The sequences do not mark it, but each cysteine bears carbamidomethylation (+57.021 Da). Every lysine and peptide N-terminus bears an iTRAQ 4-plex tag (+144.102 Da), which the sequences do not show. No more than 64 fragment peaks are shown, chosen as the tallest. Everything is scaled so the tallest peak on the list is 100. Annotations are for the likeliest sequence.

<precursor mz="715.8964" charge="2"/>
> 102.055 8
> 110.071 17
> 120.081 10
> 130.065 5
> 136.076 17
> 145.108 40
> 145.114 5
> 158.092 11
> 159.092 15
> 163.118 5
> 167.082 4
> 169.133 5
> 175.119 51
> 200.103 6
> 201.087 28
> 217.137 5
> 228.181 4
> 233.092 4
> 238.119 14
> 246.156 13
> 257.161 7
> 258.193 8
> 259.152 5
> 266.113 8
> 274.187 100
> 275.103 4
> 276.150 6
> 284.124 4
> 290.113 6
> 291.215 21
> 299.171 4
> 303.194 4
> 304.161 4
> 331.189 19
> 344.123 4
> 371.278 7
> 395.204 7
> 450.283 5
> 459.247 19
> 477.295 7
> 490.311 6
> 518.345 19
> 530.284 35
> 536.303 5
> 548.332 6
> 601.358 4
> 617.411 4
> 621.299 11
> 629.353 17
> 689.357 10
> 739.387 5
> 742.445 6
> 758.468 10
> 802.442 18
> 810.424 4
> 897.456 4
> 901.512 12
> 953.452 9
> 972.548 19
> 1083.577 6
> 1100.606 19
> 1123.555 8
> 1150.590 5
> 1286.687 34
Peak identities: y1 +R = 175.119 | y2 +V = 274.187 | y6 = 689.357 | y7 +L = 802.442 | y8 +V = 901.512 | y9 +A = 972.548 | y10 +Q = 1100.606 | b1 +W = 331.189 | b2 +Q = 459.247 | b3 +A = 530.284 | b4 +V = 629.353 | y1-NH3 = 158.092 | y2-NH3 = 257.161 | y10-NH3 = 1083.577 | a1 = 303.194 | a4 = 601.358 | internal QA = 200.103 | internal QAV = 299.171 | imm W = 159.092 | cleaved tag = 145.108
Candidates:
- WQAVLAQTDVR, probability 99%
Chemical formula: C61[13C]3H103N18[15N]O18 | Calculated mass: 1429.7799 Da | Mass error: -1.2 ppm | Matched intensity: 53% | Organism: Mus musculus | Residues the ladder does not order: A6-D9

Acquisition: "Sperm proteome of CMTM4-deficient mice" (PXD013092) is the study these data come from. Source organism: Mus musculus. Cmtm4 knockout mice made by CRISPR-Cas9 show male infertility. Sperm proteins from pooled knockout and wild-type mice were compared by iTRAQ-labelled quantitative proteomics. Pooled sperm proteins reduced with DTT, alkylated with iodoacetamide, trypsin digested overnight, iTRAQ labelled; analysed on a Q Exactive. The proteins had been digested by trypsin. Spectra from Q Exactive.